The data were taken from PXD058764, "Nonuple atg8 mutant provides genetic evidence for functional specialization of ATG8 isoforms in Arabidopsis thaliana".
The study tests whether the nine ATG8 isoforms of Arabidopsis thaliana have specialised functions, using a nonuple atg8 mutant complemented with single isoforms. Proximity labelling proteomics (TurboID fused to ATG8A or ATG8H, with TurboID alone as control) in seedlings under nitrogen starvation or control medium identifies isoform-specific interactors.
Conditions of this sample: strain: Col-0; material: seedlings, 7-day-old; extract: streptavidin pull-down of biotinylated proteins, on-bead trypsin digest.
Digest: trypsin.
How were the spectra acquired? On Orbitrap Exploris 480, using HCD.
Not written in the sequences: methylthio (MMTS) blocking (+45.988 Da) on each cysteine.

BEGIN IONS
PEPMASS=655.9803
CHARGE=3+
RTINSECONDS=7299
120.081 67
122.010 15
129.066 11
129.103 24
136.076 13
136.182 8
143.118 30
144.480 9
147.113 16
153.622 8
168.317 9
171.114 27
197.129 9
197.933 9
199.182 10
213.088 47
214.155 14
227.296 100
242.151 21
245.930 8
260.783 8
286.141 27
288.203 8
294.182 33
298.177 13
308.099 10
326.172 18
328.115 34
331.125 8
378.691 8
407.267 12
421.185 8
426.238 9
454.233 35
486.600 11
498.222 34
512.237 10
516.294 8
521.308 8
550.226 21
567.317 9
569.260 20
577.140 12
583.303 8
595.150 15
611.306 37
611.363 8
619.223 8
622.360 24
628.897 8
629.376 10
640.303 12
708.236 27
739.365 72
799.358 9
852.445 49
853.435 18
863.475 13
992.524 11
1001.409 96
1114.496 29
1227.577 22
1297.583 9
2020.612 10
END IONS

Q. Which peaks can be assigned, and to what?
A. 120.081 (immonium F), 129.103 (y1-H2O+), 143.118 (a2+), 147.113 (y1+), 171.114 (b2+), 213.088 (int(DP)), 214.155 (int(IQ-CO)), 242.151 (int(IQ)), 286.141 (b3+), 294.182 (y2+), 326.172 (int(PDI)), 328.115 (int(DPD)), 331.125 (int(DTN)), 407.267 (y3+), 454.233 (int(PDIQ)), 498.222 (b5+), 521.308 (y4+), 567.317 (int(PDIQL)), 611.306 (b6+), 622.360 (y5+), 739.365 (b7+), 852.445 (b8+), 1001.409 (y8+), 1114.496 (y9+), 1227.577 (y10+)

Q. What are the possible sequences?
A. VADPDIQLICDDTNIFK (99%)

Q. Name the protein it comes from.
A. Protein PEROXIN-4 (PEX4, Q8LGF7), residues 20 to 36; the same sequence is also encoded elsewhere (other genes: 1).

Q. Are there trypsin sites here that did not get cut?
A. Zero.